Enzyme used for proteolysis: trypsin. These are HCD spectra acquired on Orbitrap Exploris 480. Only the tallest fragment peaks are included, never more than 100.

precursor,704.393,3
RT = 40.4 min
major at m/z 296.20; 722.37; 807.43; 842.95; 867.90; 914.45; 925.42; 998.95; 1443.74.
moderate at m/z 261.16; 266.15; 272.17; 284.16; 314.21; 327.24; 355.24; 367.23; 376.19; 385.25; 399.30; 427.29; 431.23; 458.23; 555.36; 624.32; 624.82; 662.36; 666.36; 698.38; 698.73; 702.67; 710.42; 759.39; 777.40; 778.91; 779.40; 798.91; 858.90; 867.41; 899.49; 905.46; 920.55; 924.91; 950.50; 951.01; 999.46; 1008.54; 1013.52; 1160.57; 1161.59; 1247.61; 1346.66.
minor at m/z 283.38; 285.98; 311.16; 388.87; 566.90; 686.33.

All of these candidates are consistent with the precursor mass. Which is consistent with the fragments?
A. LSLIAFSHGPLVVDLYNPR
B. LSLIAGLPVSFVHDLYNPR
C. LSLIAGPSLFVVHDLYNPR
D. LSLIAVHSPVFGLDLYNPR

LSLIAGLPVSFVHDLYNPR, candidate B. Match counts for b and y ions: 8 for A, 17 for B, 12 for C and 8 for D.

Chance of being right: 99%
Ions assigned: 272.17 [y2], 662.36 [y5], 777.40 [y6], 914.45 [y7], 1013.52 [y8], 1160.57 [y9], 1247.61 [y10], 624.32 [y10^2+], 1443.74 [y12], 722.37 [y12^2+], 778.91 [y13^2+], 807.43 [y14^2+], 842.95 [y15^2+], 899.49 [y16^2+], 314.21 [b3], 427.29 [b4], 555.36 [b6], 759.39 [y6-H2O], 798.91 [y14-NH3^2+], 296.20 [b3-H2O], 399.30 [a4], 698.73 [p-NH3^3+], 284.16 [internal PVS], 355.24 [internal LIAG], 367.23 [internal GLPV], 385.25 [internal SLIA], 431.23 [internal PVSF], 624.82 [y10^2+ 13C]